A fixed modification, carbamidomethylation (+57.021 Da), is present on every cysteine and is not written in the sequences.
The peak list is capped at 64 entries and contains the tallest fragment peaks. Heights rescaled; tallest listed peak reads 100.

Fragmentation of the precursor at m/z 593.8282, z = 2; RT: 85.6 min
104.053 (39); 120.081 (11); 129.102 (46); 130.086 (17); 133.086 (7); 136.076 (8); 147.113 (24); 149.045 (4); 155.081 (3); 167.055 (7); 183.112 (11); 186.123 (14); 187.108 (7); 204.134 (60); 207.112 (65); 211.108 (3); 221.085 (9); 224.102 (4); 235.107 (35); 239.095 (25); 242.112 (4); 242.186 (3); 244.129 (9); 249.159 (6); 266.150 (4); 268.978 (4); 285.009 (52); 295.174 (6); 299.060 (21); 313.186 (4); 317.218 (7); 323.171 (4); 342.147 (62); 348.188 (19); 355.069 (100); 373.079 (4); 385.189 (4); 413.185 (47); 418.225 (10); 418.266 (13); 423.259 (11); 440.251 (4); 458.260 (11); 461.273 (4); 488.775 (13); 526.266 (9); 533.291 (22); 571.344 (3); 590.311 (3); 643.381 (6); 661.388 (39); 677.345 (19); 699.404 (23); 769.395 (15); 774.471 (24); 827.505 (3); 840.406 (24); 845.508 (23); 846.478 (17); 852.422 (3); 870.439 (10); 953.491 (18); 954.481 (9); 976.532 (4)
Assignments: {"342.147": "b3+", "204.134": "y2+", "413.185": "b4+", "129.102": "y1-H2O+", "104.053": "M immonium", "661.388": "y6+", "774.471": "y7+", "147.113": "y1+", "845.508": "y8+", "533.291": "y5+", "130.086": "y1-NH3+", "769.395": "b7+", "186.123": "y2-H2O+", "488.775": "y9++", "418.266": "y4+", "423.259": "y8++", "183.112": "a2+", "458.260": "internal LKDT", "870.439": "b8+", "526.266": "b5+", "244.129": "internal KD", "187.108": "y2-NH3+", "317.218": "y3+", "643.381": "y6-H2O+", "385.189": "a4+", "242.186": "internal LK", "852.422": "b8-H2O+", "211.108": "b2+", "827.505": "y8-H2O+"}
Best candidate: [Gln->pyro-Glu]-QVMALKDTIGK, probability 99%
Mods: cyclisation to pyroglutamate on the N-terminus
Formula: C52H91N13O16S
Error: -0.8 ppm
Matched intensity: 51%
Bond coverage: 9 of 10
Protein's organism: Homo sapiens
Neutral mass: 1185.642 Da

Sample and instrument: The sample comes from Homo sapiens. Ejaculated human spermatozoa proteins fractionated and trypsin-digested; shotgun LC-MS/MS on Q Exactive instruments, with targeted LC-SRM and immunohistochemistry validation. Sample details: material: ejaculated spermatozoa. Enzyme: trypsin. The experiment used HCD for fragmentation.